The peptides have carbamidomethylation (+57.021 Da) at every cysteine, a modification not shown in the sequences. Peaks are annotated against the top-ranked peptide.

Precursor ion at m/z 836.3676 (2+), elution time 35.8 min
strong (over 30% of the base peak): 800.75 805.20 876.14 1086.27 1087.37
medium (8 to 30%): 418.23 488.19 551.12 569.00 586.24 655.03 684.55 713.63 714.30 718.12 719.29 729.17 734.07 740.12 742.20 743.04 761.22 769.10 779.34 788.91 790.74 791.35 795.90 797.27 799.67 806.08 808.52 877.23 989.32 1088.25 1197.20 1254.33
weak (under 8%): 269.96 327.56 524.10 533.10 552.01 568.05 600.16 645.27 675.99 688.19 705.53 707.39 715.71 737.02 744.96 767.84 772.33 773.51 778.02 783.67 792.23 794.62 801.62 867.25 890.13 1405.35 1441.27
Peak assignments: 1086.27 [y11], 1087.37 [y11 isotope], 876.14 [y9], 805.20 [y8], 418.23 [y4], 569.00 [b6-NH3], 713.63 [y14++], 586.24 [b6], 718.12 [y7], 806.08 [y8 isotope], 1254.33 [b13], 655.03 [a7], 989.32 [y10], 742.20 [y15++], 778.02 [b8-H2O], 568.05 [b6-H2O], 533.10 [y5], 867.25 [b9]
Matches:
* GMGPDQPIASNADAN(deam)GR, 90%
PTMs: deamidation on N15
Precursor error: -6.7 ppm
Cleavages seen: 9 of 16
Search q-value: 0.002
From protein: OmpA/MotB domain-containing protein (yiaD, Q88PS5)
Precursor neutral mass: 1670.721 Da
Order not fixed by the main ion series: G1-M2, P4-Q6, N11-A12, A14-R17

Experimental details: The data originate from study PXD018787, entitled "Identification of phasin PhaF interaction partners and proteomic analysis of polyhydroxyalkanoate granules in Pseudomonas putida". Origin (species): Pseudomonas putida KT2440. Conditions of this sample: strain: KT2440; material: PHA granules; medium: M63 nitrogen-limited minimal medium with 15 mM sodium octanoate; time: 24 hours; extract: glycerol gradient granule isolation. The protein sample was treated with trypsin for digestion. Which instrument and fragmentation? LTQ Orbitrap Velos and CID. The fragment scans are low resolution (about ±0.5 m/z).